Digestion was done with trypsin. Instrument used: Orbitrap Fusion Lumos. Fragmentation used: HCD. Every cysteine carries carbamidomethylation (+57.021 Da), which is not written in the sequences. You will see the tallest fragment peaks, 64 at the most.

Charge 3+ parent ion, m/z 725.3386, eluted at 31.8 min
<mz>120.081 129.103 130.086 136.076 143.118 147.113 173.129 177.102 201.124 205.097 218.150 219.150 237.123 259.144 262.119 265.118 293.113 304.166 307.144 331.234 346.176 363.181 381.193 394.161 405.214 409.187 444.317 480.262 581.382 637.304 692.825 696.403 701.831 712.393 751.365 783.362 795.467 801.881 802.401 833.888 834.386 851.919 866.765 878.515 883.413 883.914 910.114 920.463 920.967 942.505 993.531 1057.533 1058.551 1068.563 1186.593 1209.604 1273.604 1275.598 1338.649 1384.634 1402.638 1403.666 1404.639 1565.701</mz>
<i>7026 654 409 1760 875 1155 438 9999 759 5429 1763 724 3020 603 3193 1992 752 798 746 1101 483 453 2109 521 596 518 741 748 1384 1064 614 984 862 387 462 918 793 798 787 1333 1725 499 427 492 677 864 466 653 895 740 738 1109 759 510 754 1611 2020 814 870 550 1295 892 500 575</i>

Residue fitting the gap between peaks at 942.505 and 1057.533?
gap=115.028; residue=aspartate (D); residue mass=115.027

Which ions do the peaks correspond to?
147.113  y1
218.150  y2
331.234  y3
444.317  y4
581.382  y5
696.403  y6
795.467  y7
942.505  y8
1057.533  y9
1273.604  y11
637.304  y11^2
1402.638  y12
701.831  y12^2
1565.701  y13
783.362  y13^2
833.888  y14^2
883.413  y15^2
205.097  b2
262.119  b3
409.187  b4
129.103  y1-18
130.086  y1-17
201.124  y2-17
878.515  y8-64
993.531  y9-64
1209.604  y11-64
1338.649  y12-64
1384.634  y12-18
692.825  y12-18^2
751.365  y13-64^2
801.881  y14-64^2
177.102  a2
381.193  a4
237.123  int(TY-28)
265.118  int(TY)
293.113  int(YE)
304.166  int(GFV)
394.161  int(TYE)
405.214  int(GFVT)
120.081  imm. F
136.076  imm. Y
834.386  y14^2 M+1
883.914  y15^2 M+1

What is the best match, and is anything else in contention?
GFGFVTYESEDM(ox)VDHLLAK
Conf.: high, 99%

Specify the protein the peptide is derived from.
RRM domain-containing protein (C24_LOCUS24044, A0A5S9Y9L8), residues 172 to 190; it is shared, with other genes numbering 3.